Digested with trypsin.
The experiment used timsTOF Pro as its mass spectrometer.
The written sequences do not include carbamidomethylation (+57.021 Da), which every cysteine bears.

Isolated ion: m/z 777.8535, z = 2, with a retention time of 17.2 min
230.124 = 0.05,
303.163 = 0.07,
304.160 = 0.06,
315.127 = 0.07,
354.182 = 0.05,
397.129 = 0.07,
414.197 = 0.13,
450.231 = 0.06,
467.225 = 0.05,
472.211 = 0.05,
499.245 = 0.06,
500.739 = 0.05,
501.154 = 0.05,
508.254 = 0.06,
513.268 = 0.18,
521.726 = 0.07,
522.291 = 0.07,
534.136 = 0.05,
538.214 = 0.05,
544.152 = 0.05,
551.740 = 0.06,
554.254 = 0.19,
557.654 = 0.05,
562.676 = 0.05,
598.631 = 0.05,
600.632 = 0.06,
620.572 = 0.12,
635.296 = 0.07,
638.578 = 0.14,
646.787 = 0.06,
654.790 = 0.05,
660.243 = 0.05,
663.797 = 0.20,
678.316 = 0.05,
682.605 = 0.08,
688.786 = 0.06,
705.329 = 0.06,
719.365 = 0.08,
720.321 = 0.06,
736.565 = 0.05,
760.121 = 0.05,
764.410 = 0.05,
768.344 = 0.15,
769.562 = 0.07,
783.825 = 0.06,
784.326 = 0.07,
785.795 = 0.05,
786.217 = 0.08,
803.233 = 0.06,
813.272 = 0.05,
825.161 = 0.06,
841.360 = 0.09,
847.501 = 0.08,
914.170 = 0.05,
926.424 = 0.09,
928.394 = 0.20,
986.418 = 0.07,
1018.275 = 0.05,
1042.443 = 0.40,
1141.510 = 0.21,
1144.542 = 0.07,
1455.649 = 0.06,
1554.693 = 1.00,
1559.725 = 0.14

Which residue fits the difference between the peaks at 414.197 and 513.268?
Gap 99.071: valine (V), residue mass 99.068.

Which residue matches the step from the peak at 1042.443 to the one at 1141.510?
The separation is 99.067, consistent with valine (V) at residue mass 99.068.

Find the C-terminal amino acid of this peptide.
Glutamate (E).

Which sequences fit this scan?
VEGQVGGSEGTSYRE (secure, 99%)

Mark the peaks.
parent at 1554.69; y10 at 1042.44; y11 at 1141.51; y13(2+) at 663.80; y8 at 928.39; y4 at 554.25; b5 at 513.27; b4 at 414.20; y7 at 841.36; y12(2+) at 635.30; y10(2+) at 521.73; internal EGQ at 315.13; y2 at 304.16; y14 at 1455.65; y13-18(2+) at 654.79; y3 at 467.23

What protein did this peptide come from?
TonB-dependent outer membrane receptor (CCNA_01034, A0A0H3C8G9), residues 282 to 296.

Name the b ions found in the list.
b4 and b5.

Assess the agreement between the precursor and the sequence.
The error is -2.1 ppm relative to the theoretical m/z of 777.8552.

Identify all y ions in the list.
y2, y3, y4, y7, y8, y10, y11, y12, y13 and y14.